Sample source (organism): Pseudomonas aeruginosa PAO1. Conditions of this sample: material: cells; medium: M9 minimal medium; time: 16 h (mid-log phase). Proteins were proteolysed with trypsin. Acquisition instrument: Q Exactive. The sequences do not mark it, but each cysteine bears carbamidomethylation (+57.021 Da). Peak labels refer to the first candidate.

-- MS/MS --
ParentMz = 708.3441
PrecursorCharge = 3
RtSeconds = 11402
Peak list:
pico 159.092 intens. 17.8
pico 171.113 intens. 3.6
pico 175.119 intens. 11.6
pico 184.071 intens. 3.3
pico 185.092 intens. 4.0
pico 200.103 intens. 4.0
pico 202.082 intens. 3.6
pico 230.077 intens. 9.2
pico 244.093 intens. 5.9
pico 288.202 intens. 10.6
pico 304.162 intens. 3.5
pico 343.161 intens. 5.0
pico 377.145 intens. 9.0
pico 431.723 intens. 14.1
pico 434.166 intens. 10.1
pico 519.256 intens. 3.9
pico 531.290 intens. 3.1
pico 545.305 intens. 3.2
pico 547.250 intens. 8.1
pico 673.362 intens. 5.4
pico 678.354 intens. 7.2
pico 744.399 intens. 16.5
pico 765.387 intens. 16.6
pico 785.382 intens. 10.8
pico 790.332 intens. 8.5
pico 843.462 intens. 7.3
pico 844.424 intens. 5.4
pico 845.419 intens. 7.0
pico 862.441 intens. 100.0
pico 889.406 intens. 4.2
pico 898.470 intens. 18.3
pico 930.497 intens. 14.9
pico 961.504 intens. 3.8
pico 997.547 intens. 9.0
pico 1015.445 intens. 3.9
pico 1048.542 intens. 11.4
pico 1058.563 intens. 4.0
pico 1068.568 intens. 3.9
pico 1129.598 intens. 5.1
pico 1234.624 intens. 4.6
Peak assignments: Imm-W = 159.092; internal GI = 171.113; y1 = 175.119; internal PS = 185.092; a2 = 202.082; b2 = 230.077; internal NE = 244.093; y2 = 288.202; internal GADV = 343.161; b3 = 377.145; y7^2 = 431.723; b4 = 434.166; a5 = 519.256; y4 = 531.290; b5 = 547.250; y5 = 678.354; y6 = 765.387; b8 = 790.332; y7-18 = 844.424; y7 = 862.441; b9 = 889.406; y8 = 961.504; y9 = 1048.542; y10 = 1234.624
Top hit: NDFGIGADVWSVPSFNELR, confident, 99%
Mods: none; Elemental formula: C96H139N25O30; Monoisotopic mass: 2122.0120 Da; Precursor error: -0.7 ppm; Intensity explained: 70%; Cleavages seen: 14 of 18; Stretches of unproven order: N1-D2, G6-D8, N16-E17